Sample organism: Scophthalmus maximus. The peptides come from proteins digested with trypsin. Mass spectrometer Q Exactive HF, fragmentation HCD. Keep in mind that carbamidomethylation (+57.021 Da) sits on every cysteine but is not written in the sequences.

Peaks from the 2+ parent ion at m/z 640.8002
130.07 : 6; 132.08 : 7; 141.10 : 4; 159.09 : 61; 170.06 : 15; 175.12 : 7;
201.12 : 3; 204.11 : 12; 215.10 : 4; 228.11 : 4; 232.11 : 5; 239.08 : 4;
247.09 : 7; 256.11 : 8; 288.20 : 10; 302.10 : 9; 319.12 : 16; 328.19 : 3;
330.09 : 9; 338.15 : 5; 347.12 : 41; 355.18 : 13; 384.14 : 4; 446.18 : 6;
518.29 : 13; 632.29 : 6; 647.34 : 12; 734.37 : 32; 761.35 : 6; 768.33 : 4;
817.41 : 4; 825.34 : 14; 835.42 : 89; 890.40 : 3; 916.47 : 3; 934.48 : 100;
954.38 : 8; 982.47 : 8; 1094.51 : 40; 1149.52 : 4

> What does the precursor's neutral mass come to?
Taking the proton mass 1.00728 off the m/z and then multiplying by 2 gives 1279.586 Da.

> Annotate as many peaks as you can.
y1 +R = 175.12 | y2 +L = 288.20 | y4 +TE = 518.29 | y5 +E = 647.34 | y6 +S = 734.37 | y7 +T = 835.42 | y8 +V = 934.48 | y9 +C = 1094.51 | b2 +WC = 347.12 | b3 +V = 446.18 | y7-H2O = 817.41 | y8-H2O = 916.47 | a2 = 319.12 | parent-NH3²⁺ = 632.29 | int. VT = 201.12 | imm(W) = 159.09

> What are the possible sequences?
WCVTSETELR
Chance of being right: 99%

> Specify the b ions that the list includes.
b2 and b3.